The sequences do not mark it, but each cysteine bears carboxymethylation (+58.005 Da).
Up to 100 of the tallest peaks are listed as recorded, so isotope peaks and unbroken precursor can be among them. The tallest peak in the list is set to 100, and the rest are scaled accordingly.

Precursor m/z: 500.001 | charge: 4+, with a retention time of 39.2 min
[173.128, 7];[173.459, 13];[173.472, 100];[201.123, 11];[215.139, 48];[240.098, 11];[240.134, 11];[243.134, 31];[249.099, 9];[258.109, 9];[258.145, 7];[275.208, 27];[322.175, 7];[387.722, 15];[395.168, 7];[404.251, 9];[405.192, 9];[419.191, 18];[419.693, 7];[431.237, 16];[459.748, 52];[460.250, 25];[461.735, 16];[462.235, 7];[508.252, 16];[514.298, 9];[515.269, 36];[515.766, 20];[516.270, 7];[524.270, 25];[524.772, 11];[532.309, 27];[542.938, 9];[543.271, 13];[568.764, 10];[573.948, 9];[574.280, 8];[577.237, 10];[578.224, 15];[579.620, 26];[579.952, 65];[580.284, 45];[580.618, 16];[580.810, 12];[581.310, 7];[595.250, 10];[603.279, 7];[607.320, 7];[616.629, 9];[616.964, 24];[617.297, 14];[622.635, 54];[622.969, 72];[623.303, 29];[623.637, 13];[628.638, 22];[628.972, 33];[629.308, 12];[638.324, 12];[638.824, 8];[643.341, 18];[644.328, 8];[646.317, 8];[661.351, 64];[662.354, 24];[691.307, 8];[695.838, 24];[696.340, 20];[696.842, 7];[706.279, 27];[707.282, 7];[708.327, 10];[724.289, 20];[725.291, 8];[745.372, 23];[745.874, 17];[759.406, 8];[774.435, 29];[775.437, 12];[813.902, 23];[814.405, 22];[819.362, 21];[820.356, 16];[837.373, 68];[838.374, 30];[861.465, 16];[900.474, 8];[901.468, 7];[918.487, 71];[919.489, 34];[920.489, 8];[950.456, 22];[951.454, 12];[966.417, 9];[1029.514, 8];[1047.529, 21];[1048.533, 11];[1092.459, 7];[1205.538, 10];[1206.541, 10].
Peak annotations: 275.208 y2, 404.251 y3, 532.309 y4, 661.351 y5, 774.435 y6, 387.722 y6²⁺, 861.465 y7, 431.237 y7²⁺, 918.487 y8, 459.748 y8²⁺, 1047.529 y9, 524.270 y9²⁺, 580.810 y10²⁺, 638.324 y11²⁺, 695.838 y12²⁺, 745.372 y13²⁺, 813.902 y14²⁺, 542.938 y14³⁺, 628.638 y16³⁺, 243.134 b2, 508.252 b4, 607.320 b5, 837.373 b7, 419.191 b7²⁺, 950.456 b8, 568.764 b10²⁺, 514.298 y4-H2O, 258.145 y4-NH3²⁺, 643.341 y5-H2O, 644.328 y5-NH3, 322.175 y5-H2O²⁺, 900.474 y8-H2O, 1029.514 y9-H2O, 515.269 y9-H2O²⁺, 819.362 b7-H2O, 1205.538 b11-H2O, 603.279 b11-H2O²⁺, 215.139 a2, 173.128 SL-CO internal, 201.123 SL internal, 240.098 EQ-H2O internal, 258.109 EQ internal, 395.168 EQH internal, 419.693 b7²⁺ isotope, 460.250 y8²⁺ isotope, 515.766 y9-H2O²⁺ isotope, 516.270 y9-H2O²⁺ 2nd isotope, 524.772 y9²⁺ isotope, 543.271 y14³⁺ isotope, 581.310 y10²⁺ isotope, 628.972 y16³⁺ isotope, 629.308 y16³⁺ 2nd isotope, 638.824 y11²⁺ isotope, 662.354 y5 isotope, 696.340 y12²⁺ isotope, 696.842 y12²⁺ 2nd isotope, 745.874 y13²⁺ isotope, 775.437 y6 isotope, 814.405 y14²⁺ isotope, 838.374 b7 isotope, 919.489 y8 isotope, 920.489 y8 2nd isotope, 951.454 b8 isotope, 1048.533 y9 isotope, 1206.541 b11-H2O isotope
Possible identities:
  LEQHVDDLEGSLEQEKK 0.99
Modifications: none; Cleavages seen: 15 of 16; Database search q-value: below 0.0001; Observed mass: 1995.975 Da; Stretches of unproven order: none

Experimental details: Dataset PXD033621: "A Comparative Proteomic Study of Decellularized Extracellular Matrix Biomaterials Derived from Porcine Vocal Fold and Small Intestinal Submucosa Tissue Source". Source organism: Sus scrofa. Sample details: material: vocal fold; treatment: native (not decellularized). Digestion was done with trypsin. Acquisition was done on Orbitrap Fusion.